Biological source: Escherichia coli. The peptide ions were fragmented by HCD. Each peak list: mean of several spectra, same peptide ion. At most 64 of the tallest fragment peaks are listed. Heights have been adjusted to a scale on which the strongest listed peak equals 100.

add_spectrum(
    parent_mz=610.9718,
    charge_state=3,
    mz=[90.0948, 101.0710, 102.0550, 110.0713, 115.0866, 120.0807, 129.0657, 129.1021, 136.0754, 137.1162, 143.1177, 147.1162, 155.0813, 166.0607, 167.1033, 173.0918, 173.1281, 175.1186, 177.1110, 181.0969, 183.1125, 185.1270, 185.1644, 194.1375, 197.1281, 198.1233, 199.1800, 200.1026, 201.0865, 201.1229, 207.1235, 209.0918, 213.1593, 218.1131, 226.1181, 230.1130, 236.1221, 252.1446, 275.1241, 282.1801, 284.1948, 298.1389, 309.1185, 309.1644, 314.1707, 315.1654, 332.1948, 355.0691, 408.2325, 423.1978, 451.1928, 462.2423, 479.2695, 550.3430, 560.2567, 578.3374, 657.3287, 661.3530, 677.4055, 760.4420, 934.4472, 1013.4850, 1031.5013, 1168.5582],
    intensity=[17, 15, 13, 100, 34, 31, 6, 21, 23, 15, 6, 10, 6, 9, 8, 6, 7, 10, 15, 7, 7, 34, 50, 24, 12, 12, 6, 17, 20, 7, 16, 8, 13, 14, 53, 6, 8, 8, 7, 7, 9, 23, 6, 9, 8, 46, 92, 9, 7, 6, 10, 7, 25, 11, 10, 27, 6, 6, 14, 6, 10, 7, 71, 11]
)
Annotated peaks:
m/z 185.13: y1
m/z 332.19: y2
m/z 661.35: y5
m/z 934.45: y8
m/z 1031.50: y9
m/z 1168.56: y10
m/z 213.16: b2
m/z 315.17: y2-NH3
m/z 1013.49: y9-H2O
m/z 282.18: b3-H2O
m/z 185.16: a2
m/z 173.13: internal-LS-CO
m/z 183.11: internal-LS-H2O
m/z 201.12: internal-LS
m/z 275.12: internal-HH
m/z 451.19: internal-SEPH
m/z 102.06: imm. E
m/z 110.07: imm. H
m/z 120.08: imm. F
What it could be:
#1 VLSEPHHPSGELTDFR(+10.01) | 90%
Modifications: a heavy SILAC label on R16
Molecular formula: C74[13C]6H121N19[15N]4O26
Monoisotopic mass: 1829.8936 Da
Matched intensity: 47%
Order not shown by the fragments: V1-L2, S3-H6, S9-E11, L12-D14